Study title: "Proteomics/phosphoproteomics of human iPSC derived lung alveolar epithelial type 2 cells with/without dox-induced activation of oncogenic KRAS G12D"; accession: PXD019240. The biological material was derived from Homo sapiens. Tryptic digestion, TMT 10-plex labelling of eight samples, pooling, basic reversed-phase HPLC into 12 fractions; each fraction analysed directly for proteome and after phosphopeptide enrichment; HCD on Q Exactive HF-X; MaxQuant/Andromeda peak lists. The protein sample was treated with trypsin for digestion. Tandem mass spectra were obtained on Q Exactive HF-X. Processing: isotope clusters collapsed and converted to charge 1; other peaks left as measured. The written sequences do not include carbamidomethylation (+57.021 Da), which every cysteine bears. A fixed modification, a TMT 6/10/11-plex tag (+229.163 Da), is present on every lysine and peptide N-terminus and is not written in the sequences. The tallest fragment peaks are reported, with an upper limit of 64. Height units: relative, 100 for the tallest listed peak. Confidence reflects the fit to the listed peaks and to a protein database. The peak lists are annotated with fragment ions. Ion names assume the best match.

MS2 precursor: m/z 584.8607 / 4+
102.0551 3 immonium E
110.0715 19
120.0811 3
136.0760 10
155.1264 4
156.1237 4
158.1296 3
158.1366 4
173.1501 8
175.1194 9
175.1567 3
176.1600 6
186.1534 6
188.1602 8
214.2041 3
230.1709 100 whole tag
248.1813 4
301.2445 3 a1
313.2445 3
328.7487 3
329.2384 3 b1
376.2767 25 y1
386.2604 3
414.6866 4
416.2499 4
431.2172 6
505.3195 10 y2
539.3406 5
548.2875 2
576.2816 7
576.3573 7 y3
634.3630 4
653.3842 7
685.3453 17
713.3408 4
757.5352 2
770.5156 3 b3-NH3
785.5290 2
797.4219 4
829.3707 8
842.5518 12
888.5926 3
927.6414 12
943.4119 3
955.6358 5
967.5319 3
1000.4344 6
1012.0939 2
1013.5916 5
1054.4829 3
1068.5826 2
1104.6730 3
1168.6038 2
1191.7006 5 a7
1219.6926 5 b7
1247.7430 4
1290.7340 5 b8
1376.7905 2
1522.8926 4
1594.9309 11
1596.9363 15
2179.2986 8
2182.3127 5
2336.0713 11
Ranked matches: {"VKTESSEALKAEK": "fairly high"}
Calculated mass: 2335.4134 Da
Mass error: +0.1 ppm
Backbone bonds with an ion: 6 of 12
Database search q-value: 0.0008
Taxon: Homo sapiens
Neutral mass: 2335.414 Da
Residues whose order the peaks leave open: K2-E7, L9-K10